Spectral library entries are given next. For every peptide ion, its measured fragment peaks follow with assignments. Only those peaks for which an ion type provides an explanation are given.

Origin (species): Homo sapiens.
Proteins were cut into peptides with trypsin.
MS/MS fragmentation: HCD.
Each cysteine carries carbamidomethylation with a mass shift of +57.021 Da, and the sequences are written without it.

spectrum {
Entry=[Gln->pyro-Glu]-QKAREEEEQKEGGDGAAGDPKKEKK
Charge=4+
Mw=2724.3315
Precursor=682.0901
(129.1020 71%) = y1-18
(130.0861 13%) = y1-17
(147.1127 19%) = y1
(226.1546 19%) = int. PK
(240.1339 20%) = b2
(257.1965 6%) = y2-18
(275.2075 18%) = y2
(354.2514 6%) = int. PKK
(370.2442 30%) = y6-18^2
(379.2495 100%) = y6^2
(386.2389 9%) = y3-18
(404.2506 8%) = y3
(465.2785 6%) = y8^2
(483.2914 12%) = int. PKKE
(492.2288 6%) = b8^2
(500.7964 5%) = y9^2
(514.3335 7%) = y4-18
(532.3434 15%) = y4
(564.8207 9%) = y11^2
(611.3866 13%) = int. PKKEK
(611.7921 7%) = b10-17^2
(620.3010 7%) = b10^2
(660.4378 13%) = y5
(675.8164 10%) = b11-18^2
(677.5871 16%) = parent-18^4
(677.8357 18%) = parent-17^4
(678.0860 25%) = parent-17^4 isotope
(679.3553 14%) = y14^2
(684.8211 21%) = b11^2
(734.8728 8%) = y15-18^2
(743.8768 15%) = y15^2
(757.4920 33%) = y6
(799.3574 11%) = b14^2
(854.3979 13%) = b7
(929.5432 9%) = y8
(975.9285 9%) = b19-18^2
}
How sure: very strong, 99%